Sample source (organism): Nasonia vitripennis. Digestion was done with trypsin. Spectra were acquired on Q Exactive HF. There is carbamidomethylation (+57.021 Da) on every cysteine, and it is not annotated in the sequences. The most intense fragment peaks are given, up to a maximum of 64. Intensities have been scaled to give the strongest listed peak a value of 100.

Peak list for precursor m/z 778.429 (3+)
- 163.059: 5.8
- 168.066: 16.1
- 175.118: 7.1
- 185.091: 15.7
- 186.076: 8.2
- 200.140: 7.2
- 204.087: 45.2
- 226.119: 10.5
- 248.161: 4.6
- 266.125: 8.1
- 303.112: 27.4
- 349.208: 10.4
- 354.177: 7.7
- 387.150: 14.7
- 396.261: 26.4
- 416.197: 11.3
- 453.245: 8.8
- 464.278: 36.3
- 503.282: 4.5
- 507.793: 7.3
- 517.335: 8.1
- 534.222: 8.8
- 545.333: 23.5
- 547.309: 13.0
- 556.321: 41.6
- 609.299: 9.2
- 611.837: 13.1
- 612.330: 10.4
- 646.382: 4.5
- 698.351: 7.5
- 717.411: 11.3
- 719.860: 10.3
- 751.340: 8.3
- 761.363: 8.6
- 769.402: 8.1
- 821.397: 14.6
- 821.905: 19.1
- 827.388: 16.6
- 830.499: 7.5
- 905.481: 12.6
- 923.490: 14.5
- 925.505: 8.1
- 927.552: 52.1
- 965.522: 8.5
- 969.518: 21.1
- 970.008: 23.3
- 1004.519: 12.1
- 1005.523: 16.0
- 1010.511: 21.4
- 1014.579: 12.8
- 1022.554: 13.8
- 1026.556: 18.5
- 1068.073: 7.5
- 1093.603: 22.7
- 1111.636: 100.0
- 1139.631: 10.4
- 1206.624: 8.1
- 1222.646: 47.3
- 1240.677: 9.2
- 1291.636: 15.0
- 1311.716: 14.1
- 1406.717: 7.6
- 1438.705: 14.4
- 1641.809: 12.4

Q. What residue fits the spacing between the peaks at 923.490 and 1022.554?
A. The gap amounts to 99.064; the matching residue is valine (V) at residue mass 99.068.

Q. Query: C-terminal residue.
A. Lysine, K.

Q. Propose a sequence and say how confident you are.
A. KAPVPQQSSVAEPSPLAEKLEK
Confidence in the match: 99%
Competing matches: none found

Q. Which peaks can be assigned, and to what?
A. 185.091 int(PS); 200.140 b2; 226.119 int(PQ); 354.177 int(PQQ); 396.261 b4; 453.245 b9-H2O^2; 464.278 y8^2; 507.793 y9^2; 517.335 y4; 547.309 b11^2; 556.321 y10^2; 612.330 y11-NH3^2; 646.382 y5; 717.411 y6; 830.499 y7; 905.481 b9-H2O; 923.490 b9; 927.552 y8; 969.518 y18^2; 1005.523 b10-NH3; 1014.579 y9; 1022.554 b10; 1093.603 b11; 1111.636 y10; 1222.646 b12; 1240.677 y11; 1311.716 y12; 1406.717 b14
Probable second peptide in the scan: CAALLTSHGVPVTTK/2 at m/z 777.92, with 248.161 y2; 303.112 b3; 349.208 y3; 416.197 b4; 545.333 y5; 925.505 y9; 1010.511 b10; 1026.556 y10; 1206.624 b12